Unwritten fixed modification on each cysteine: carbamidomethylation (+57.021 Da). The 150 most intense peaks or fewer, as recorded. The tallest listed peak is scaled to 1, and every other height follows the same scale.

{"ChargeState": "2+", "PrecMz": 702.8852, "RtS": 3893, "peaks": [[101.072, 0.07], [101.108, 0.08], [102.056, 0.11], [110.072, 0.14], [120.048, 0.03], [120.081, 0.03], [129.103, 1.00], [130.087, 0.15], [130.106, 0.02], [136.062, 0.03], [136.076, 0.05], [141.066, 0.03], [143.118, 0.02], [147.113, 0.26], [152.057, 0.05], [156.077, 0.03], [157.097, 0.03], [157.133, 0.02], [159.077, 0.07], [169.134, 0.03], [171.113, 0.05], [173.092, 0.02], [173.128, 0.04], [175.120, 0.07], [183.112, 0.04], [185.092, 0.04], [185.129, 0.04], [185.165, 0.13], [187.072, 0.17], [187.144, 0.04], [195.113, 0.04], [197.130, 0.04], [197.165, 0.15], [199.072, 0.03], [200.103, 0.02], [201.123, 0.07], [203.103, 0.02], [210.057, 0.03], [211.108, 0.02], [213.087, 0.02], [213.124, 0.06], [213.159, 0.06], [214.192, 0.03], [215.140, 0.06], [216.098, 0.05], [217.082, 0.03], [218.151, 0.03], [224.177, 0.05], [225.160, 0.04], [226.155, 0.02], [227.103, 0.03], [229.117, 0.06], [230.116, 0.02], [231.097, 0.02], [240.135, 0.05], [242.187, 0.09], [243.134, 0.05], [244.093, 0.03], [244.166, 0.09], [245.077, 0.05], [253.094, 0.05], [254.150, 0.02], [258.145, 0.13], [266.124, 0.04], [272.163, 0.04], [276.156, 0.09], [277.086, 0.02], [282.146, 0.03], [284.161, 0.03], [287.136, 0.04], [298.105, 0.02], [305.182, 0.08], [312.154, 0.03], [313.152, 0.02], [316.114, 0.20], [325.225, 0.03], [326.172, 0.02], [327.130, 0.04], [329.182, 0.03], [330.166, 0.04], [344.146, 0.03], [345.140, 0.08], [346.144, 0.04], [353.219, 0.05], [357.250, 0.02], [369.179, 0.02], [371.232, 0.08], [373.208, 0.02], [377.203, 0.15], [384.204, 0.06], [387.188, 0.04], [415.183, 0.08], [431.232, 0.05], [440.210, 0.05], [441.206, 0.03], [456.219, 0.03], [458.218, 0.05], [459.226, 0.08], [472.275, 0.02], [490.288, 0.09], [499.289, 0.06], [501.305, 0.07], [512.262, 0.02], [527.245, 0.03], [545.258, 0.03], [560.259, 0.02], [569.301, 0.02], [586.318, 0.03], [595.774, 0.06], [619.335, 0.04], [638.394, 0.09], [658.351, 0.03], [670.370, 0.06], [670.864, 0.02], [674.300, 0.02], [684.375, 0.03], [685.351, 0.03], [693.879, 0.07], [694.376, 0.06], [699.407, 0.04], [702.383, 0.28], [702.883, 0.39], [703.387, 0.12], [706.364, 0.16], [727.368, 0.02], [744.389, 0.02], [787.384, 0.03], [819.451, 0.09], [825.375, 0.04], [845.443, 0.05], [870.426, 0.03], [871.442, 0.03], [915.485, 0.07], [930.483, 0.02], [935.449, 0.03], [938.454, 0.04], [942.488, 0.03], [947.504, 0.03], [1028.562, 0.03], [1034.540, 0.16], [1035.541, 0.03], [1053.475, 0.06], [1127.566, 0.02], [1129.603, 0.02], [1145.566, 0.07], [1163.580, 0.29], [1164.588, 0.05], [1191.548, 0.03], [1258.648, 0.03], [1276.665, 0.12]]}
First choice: KIESQISELTEK [99%]
Modifications: none
Molecular formula: C60H105N15O23
Precursor error: +3.6 ppm
Intensity explained: 49%
Source protein: Non-muscle myosin heavy chain II (nmy-2, Q22869)
Order taken from the database: none
Peak labels:
147.113	y1
276.156	y2
377.203	y3
490.288	y4
619.335	y5
706.364	y6
819.451	y7
947.504	y8
1034.540	y9
1163.580	y10
1276.665	y11
242.187	b2
371.232	b3
586.318	b5
699.407	b6
915.485	b8
1028.562	b9
1129.603	b10
1258.648	b11
129.103	y1-H2O
130.087	y1-NH3
258.145	y2-H2O
472.275	y4-H2O
930.483	y8-NH3
1145.566	y10-H2O
224.177	b2-H2O
225.160	b2-NH3
353.219	b3-H2O
569.301	b5-NH3
101.108	a1
214.192	a2
693.879	parent-H2O^2
702.883	parent^2
312.154	int. IES-H2O
327.130	int. ESQ-H2O
329.182	int. SQI
330.166	int. IES
345.140	int. ESQ
101.072	Imm-Q
102.056	Imm-E
130.106	y1-H2O+i
694.376	parent-H2O^2+i
703.387	parent^2+i
1035.541	y9+i
1164.588	y10+i

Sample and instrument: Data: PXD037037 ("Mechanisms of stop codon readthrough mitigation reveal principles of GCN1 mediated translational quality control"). Organisms in this study: Caenorhabditis elegans and Homo sapiens. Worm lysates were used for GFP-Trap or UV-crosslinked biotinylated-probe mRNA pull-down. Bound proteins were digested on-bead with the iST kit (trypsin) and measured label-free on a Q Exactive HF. The digesting enzyme was trypsin. The spectra come from Q Exactive HF, and fragmentation was by HCD.